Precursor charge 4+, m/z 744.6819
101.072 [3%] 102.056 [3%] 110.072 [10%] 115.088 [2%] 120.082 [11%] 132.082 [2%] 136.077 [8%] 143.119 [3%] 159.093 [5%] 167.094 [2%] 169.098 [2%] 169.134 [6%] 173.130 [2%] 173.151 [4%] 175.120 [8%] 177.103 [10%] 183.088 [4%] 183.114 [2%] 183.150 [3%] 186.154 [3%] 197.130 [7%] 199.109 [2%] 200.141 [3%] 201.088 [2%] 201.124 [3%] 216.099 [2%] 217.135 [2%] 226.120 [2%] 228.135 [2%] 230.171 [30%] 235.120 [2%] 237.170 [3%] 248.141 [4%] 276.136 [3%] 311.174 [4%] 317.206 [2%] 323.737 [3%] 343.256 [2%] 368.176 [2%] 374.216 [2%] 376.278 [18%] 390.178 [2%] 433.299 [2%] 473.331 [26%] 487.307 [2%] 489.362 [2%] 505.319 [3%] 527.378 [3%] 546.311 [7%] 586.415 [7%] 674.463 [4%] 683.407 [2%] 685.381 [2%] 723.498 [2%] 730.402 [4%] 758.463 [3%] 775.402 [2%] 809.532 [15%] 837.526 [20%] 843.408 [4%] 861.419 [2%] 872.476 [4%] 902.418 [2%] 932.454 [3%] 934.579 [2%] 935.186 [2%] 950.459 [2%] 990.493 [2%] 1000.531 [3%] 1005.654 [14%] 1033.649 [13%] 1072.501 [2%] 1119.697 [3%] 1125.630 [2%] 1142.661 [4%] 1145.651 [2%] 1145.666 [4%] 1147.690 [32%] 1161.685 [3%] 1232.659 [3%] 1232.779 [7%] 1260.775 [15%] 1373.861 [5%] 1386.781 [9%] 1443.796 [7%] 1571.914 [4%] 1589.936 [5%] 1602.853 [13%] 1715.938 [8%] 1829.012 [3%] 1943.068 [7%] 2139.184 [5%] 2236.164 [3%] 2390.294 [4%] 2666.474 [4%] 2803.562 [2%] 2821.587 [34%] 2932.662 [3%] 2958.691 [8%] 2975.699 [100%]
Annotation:
- 376.278: y1 +K[+229.1629]
- 473.331: y2 +P
- 237.170: y2^2+
- 586.415: y3 +L
- 758.463: y5 +GD
- 1142.661: y8 +PMR
- 1386.781: y10 +PF
- 1602.853: y12 +DT
- 1715.938: y13 +L
- 1829.012: y14 +L
- 1943.068: y15 +N
- 2139.184: y17 +PV
- 317.206: b1 +[+229.1629]-S
- 674.463: b2 +K[+229.1629]
- 837.526: b3 +Y
- 934.579: b4 +P
- 1033.649: b5 +V
- 1147.690: b6 +N
- 1260.775: b7 +L
- 1373.861: b8 +L
- 1589.936: b10 +DT
- 2390.294: b17
- 1125.630: y8-NH3
- 685.381: y10-NH3^2+
- 1571.914: b10-H2O
- 809.532: a3
- 1005.654: a5
- 1119.697: a6
- 1232.779: a7
- 2975.699: prec
- 311.174: internal-PVN
- 120.082: imm. F
- 136.077: imm. Y
- 230.171: tag ion
Candidate sequences: {"[+229.1629]-SK[+229.1629]YPVNLLDTPFPMRGDLPK[+229.1629]": 0.99}
Formula: C129[13C]12H226N29[15N]3O35S | Error: +2.1 ppm | Intensity explained: 62% | Backbone bonds with an ion: 14 of 19 | Protein: Isoleucine--tRNA ligase (ileS, Q0K7A0) | Residues: 12-31 | Precursor neutral mass: 2974.698 Da | Order not shown by the fragments: D9-T10, P11-F12, P13-R15, G16-D17

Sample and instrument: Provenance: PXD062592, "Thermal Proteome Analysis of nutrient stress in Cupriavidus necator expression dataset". The origin of the sample is Cupriavidus necator H16. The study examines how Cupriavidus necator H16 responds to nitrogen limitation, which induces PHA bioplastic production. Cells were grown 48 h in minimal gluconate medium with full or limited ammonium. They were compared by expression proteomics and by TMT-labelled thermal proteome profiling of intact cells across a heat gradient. Experimental condition: strain: H16; material: cells. The digesting enzyme was trypsin. The instrument in this experiment was Q Exactive. Processing: isotope clusters collapsed and converted to charge 1; other peaks left as measured.